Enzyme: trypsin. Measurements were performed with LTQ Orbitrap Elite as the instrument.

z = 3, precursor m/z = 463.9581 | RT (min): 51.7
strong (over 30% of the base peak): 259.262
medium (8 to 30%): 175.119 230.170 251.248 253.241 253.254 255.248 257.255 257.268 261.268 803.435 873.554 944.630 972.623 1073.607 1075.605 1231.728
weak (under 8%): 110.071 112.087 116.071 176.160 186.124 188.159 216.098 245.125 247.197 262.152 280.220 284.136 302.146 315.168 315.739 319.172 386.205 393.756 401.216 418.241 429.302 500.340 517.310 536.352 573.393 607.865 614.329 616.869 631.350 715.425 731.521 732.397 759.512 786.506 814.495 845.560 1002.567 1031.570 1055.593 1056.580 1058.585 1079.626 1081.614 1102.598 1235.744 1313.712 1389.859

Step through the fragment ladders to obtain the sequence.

Given a precursor m/z of 463.9581 and a charge of 3+, the neutral mass equals 1388.852 Da.

The y ions, taken from the C-terminus, build up from water plus a proton (19.018):
y1 175.119: +156.101 = R
y2 262.152: +87.033 = S
y3 319.172: +57.020 = G
y4 418.241: +99.069 = V
y5 517.310: +99.069 = V
y6 631.350: +114.040 = N
y7 732.397: +101.047 = T
y8 803.435: +71.038 = A
Remaining mass between the last y ion and MH+: 586.42 = K(+229.16) with the terminal +229.16

b ladder, starting at 1.007 for a proton, read from the N-terminus:
b? 759.512: +758.505 = a stretch that the mass alone does not identify
b? 873.554: +114.042 = N
b? 972.623: +99.069 = V

The match is (tmt)-K(tmt)ATNVVGSR (calculated mass 1388.851 Da).

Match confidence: very high
Explained peaks: 112.087 [immonium R-NH3]; 175.119 [y1]; 230.170 [intact tag]; 245.125 [y2-NH3]; 262.152 [y2]; 302.146 [y3-NH3]; 319.172 [y3]; 401.216 [y4-NH3]; 418.241 [y4]; 517.310 [y5]; 536.352 [b6^2]; 614.329 [y6-NH3]; 631.350 [y6]; 731.521 [a3]; 732.397 [y7]; 759.512 [b3]; 803.435 [y8]; 845.560 [a4]; 873.554 [b4]; 944.630 [a5]; 972.623 [b5]; 1389.859 [precursor]